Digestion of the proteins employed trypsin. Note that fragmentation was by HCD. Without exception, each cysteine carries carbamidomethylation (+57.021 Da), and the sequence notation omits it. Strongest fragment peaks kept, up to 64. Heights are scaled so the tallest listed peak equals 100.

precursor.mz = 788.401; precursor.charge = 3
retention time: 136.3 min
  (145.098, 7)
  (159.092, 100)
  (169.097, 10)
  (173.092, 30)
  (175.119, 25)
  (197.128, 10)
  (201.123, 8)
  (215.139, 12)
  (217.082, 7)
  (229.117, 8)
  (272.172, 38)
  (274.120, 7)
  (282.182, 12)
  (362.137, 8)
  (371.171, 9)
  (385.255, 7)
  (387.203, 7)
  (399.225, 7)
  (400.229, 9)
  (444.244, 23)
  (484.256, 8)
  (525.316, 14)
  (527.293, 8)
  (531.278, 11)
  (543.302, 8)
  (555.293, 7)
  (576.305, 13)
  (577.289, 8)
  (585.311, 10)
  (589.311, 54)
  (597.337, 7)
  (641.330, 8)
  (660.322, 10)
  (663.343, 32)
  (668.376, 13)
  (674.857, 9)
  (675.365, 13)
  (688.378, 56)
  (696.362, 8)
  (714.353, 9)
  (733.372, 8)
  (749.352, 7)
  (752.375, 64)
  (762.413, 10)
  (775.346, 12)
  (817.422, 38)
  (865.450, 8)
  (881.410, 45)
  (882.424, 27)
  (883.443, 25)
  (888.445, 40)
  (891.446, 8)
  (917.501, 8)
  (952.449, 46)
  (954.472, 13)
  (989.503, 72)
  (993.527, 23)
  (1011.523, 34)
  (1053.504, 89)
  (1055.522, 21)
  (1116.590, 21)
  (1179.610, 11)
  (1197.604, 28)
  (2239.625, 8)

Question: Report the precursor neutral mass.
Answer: With 1.00728 as the proton mass, (m/z − 1.00728) × 3 = 2362.181 Da.

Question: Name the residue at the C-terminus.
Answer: Arginine [R].

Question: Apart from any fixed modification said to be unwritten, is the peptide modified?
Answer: Yes, the peptide has oxidation on M19.

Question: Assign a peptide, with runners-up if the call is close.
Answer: APSWLLGTGAGWITAEYGM(+15.99)LPR (very strong, 99%)

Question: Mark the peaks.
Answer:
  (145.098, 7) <int TA-CO>
  (159.092, 100) <imm W>
  (169.097, 10) <b2+>
  (173.092, 30) <int TA>
  (175.119, 25) <y1+>
  (197.128, 10) <int IT-H2O>
  (201.123, 8) <unknown>
  (215.139, 12) <int IT>
  (217.082, 7) <unknown>
  (229.117, 8) <unknown>
  (272.172, 38) <y2+>
  (274.120, 7) <int SW>
  (282.182, 12) <unknown>
  (362.137, 8) <unknown>
  (371.171, 9) <int PSW>
  (385.255, 7) <y3+>
  (387.203, 7) <int SWL>
  (399.225, 7) <unknown>
  (400.229, 9) <unknown>
  (444.244, 23) <unknown>
  (484.256, 8) <int PSWL>
  (525.316, 14) <y5-CH4SO+>
  (527.293, 8) <unknown>
  (531.278, 11) <unknown>
  (543.302, 8) <unknown>
  (555.293, 7) <b5+>
  (576.305, 13) <unknown>
  (577.289, 8) <unknown>
  (585.311, 10) <unknown>
  (589.311, 54) <y5+>
  (597.337, 7) <int PSWLL>
  (641.330, 8) <unknown>
  (660.322, 10) <unknown>
  (663.343, 32) <unknown>
  (668.376, 13) <b6+>
  (674.857, 9) <unknown>
  (675.365, 13) <unknown>
  (688.378, 56) <y6-CH4SO+>
  (696.362, 8) <unknown>
  (714.353, 9) <unknown>
  (733.372, 8) <unknown>
  (749.352, 7) <unknown>
  (752.375, 64) <y6+>
  (762.413, 10) <unknown>
  (775.346, 12) <unknown>
  (817.422, 38) <y7-CH4SO+>
  (865.450, 8) <b9-H2O+>
  (881.410, 45) <y7+>
  (882.424, 27) <unknown>
  (883.443, 25) <unknown>
  (888.445, 40) <unknown>
  (891.446, 8) <unknown>
  (917.501, 8) <unknown>
  (952.449, 46) <y8+>
  (954.472, 13) <unknown>
  (989.503, 72) <y9-CH4SO+>
  (993.527, 23) <unknown>
  (1011.523, 34) <b11+>
  (1053.504, 89) <y9+>
  (1055.522, 21) <unknown>
  (1116.590, 21) <unknown>
  (1179.610, 11) <unknown>
  (1197.604, 28) <b12+>
  (2239.625, 8) <unknown>

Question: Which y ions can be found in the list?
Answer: y1, y2, y3, y5, y6, y7, y8 and y9.

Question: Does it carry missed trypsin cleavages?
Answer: No.

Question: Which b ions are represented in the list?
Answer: b2, b5, b6, b11 and b12.